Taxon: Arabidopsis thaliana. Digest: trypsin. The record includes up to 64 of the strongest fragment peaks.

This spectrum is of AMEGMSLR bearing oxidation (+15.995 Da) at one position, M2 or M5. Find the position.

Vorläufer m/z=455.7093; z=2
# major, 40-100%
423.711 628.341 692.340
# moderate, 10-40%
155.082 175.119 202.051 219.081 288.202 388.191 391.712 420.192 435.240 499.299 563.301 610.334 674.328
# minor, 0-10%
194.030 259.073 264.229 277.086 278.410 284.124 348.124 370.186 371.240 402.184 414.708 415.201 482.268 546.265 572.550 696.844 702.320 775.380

Localization to M2 is in line with b2 at 219.081, y5 at 563.301 and y6 at 692.340; localization to M5 is not. The modification resides on M2; written in full, AM(ox)EGMSLR.

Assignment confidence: 0.99
Matched peaks: 155.082 = b2-CH4SO, 175.119 = y1, 219.081 = b2, 284.124 = b3-CH4SO, 288.202 = y2, 348.124 = b3, 388.191 = y7-CH4SO++, 420.192 = y7++, 423.711 = precursor-CH4SO++, 563.301 = y5, 674.328 = y6-H2O, 692.340 = y6, 775.380 = y7-CH4SO